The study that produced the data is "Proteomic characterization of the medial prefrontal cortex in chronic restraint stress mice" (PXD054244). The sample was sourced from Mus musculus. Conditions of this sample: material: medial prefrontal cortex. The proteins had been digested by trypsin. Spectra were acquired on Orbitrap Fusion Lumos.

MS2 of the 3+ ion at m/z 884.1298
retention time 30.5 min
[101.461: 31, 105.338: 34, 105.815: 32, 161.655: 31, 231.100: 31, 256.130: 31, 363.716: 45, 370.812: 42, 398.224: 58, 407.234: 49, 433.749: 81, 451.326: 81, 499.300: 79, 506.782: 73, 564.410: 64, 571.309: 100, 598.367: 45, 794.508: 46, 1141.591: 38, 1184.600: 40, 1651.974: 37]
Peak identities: [(571.31, "b8(2+)"), (451.33, "y1"), (433.75, "b6-18(2+)"), (499.30, "b2"), (506.78, "b7(2+)"), (564.41, "y2"), (398.22, "b5-18(2+)"), (407.23, "b5(2+)"), (794.51, "y4"), (363.72, "b4(2+)"), (598.37, "b3"), (1141.59, "b8"), (231.10, "internal TE")]
Rank 1: (tmtpro)-GHVQSAQEVMGPESDTELK(tmtpro)
ID confidence: 99%
Modifications: a TMTpro tag on the N-terminus and a TMTpro tag on K19
Chemical formula: C100[13C]14H186N26[15N]4O39S
Monoisotopic mass: 2649.3565 Da
Backbone bonds with an ion: 9 of 18
Species: Mus musculus
Order not shown by the fragments: G1-H2, A6-Q7, V9-D15, T16-E17